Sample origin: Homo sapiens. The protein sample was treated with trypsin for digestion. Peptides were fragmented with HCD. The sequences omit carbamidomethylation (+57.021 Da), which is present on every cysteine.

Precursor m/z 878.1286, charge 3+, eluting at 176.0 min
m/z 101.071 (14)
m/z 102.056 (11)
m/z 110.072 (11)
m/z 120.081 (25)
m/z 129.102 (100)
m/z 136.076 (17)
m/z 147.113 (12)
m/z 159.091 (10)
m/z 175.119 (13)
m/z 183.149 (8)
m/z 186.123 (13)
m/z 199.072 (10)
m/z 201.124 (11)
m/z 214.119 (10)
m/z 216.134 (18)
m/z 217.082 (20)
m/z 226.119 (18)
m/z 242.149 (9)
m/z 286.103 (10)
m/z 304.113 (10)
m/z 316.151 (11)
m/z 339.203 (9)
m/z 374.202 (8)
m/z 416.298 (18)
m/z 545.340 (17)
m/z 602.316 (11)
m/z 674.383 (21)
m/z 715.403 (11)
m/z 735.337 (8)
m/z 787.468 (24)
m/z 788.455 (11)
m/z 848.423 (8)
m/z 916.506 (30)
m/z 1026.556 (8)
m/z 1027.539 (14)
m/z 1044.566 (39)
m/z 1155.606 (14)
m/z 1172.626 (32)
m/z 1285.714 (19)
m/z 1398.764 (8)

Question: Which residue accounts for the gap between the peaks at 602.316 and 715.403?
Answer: The difference is 113.087, which corresponds to leucine or isoleucine (L/I), residue mass 113.084.

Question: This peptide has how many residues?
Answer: 23 residues.

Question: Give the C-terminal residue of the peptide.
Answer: Lysine, written K.

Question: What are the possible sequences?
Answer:
  ASKSEVLSESSELLQQELEELRK (0.99)

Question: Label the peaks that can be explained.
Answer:
129.102 y1-H2O
1044.566 y8
1172.626 y9
916.506 y7
787.468 y6
674.383 y5
217.082 SE internal
1285.714 y10
216.134 SK internal
416.298 y3
545.340 y4
1027.539 y8-NH3
101.071 immonium Q
1155.606 y9-NH3
147.113 y1
201.124 LS internal
316.151 SEV internal
602.316 b6
715.403 b7
102.056 immonium E
286.103 SES-H2O internal
199.072 SE-H2O internal
304.113 SES internal
242.149 LQ internal
1026.556 y8-H2O
374.202 b4

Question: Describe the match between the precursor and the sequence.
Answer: Error in ppm: +1.4 (calculated m/z 878.1274).

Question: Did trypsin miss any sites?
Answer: Number missed: 2, directly after K3 and R22.

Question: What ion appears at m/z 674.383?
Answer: m/z 674.383 is y5: the last 5 residues (EELRK), charge 1+.

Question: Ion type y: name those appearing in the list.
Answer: y1, y3, y4, y5, y6, y7, y8, y9 and y10.